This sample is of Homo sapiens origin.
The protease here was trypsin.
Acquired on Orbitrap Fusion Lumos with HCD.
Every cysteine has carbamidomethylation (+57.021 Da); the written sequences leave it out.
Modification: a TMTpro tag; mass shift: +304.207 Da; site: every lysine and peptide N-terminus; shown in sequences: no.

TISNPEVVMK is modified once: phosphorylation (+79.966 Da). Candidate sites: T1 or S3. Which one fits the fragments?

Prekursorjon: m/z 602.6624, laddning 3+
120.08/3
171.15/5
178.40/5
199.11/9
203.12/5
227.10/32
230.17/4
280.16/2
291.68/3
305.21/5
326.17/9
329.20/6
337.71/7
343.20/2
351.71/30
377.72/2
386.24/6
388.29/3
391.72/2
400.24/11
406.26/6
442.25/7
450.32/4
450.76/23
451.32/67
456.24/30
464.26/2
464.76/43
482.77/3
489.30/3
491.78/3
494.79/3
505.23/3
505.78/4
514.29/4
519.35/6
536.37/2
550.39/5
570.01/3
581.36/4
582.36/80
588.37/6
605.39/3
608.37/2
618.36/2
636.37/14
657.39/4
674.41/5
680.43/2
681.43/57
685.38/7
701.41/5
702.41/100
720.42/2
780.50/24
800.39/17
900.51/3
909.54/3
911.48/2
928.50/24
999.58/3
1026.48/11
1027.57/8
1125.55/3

The peptide is TIS(ph)NPEVVMK, with the modification on S3. ion(s): b1 at 406.26 and b2 at 519.35 | fits: S3 | does not fit: T1.

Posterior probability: 99%
Labelled peaks: 199.11 (int(PE-CO)), 227.10 (int(PE)), 291.68 (y2^2+), 305.21 (intact tag), 326.17 (int(PEV)), 406.26 (b1), 451.32 (y1), 494.79 (y6-H2O^2+), 519.35 (b2), 582.36 (y2), 588.37 (b3-H3PO4), 681.43 (y3), 702.41 (b4-H3PO4), 780.50 (y4), 800.39 (b4), 909.54 (y5), 928.50 (b6-H3PO4), 1026.48 (b6), 1027.57 (b7-H3PO4), 1125.55 (b7)